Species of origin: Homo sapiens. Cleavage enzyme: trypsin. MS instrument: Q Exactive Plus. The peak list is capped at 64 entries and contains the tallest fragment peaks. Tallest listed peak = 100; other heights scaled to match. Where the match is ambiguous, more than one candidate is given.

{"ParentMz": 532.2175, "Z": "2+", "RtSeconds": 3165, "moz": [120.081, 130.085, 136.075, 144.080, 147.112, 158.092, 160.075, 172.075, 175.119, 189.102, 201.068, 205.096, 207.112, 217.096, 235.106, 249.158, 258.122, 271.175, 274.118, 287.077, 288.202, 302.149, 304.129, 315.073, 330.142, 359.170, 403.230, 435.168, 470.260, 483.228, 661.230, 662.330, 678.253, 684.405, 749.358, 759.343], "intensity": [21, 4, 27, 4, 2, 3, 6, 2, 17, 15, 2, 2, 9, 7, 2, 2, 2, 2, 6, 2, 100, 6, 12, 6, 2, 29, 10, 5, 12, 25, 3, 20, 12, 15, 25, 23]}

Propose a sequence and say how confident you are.
S[Phospho]FSMQDLR (confidence 99%)

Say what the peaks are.
175.119 y1, 288.202 y2, 403.230 y3, 662.330 y5, 749.358 y6, 315.073 b2, 158.092 y1-17, 271.175 y2-17, 217.096 b2-98, 304.129 b3-98, 435.168 b4-98, 678.253 b6-98, 287.077 a2, 483.228 precursor-98^2+, 207.112 FS-28 internal, 235.106 FS internal, 120.081 F immonium

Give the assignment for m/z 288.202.
Identity of m/z 288.202: y2 - the last 2 residues (LR), charge 1+.

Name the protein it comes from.
Receptor expression-enhancing protein 4 (REEP4, Q9H6H4), residues 150 to 157.

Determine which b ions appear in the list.
b2.